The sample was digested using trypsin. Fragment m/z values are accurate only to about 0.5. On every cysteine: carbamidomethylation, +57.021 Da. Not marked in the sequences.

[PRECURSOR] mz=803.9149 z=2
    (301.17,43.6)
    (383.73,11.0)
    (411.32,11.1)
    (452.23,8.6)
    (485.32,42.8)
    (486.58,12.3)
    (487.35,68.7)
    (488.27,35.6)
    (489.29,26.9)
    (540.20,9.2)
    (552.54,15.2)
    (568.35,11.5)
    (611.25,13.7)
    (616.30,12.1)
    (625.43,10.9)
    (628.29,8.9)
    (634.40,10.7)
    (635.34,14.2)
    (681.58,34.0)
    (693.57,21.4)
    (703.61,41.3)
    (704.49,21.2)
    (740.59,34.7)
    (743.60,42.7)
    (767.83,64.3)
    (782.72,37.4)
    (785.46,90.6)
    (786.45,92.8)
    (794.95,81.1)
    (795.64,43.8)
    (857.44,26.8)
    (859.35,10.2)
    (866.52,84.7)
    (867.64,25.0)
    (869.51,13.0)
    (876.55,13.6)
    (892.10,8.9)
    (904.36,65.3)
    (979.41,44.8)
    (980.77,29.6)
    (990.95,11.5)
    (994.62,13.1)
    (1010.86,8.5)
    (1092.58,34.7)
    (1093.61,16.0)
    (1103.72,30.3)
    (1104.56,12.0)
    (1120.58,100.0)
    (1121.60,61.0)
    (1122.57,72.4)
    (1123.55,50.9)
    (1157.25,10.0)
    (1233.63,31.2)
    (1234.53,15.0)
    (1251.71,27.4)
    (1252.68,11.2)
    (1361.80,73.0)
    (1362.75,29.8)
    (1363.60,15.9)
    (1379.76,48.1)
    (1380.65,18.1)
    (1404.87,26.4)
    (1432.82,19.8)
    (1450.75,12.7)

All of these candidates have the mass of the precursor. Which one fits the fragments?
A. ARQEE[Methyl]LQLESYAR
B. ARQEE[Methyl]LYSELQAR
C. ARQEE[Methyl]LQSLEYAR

The answer is B.

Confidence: 0.90
Assigned peaks: 485.32 -> b4 | 487.35 -> y4 | 611.25 -> b5-NH3 | 616.30 -> y5 | 628.29 -> b5 | 681.58 -> b11^2 or y11-H2O^2 | 703.61 -> y6 | 704.49 -> y6 13C | 794.95 -> p-H2O^2 | 866.52 -> y7 | 867.64 -> y7 13C | 876.55 -> a7 | 904.36 -> b7 | 979.41 -> y8 | 1120.58 -> b9 | 1121.60 -> b9 13C | 1122.57 -> y9 | 1123.55 -> y9 13C | 1233.63 -> b10 | 1234.53 -> b10 13C | 1251.71 -> y10 | 1252.68 -> y10 13C | 1361.80 -> b11 | 1379.76 -> y11 | 1380.65 -> y11 13C | 1432.82 -> b12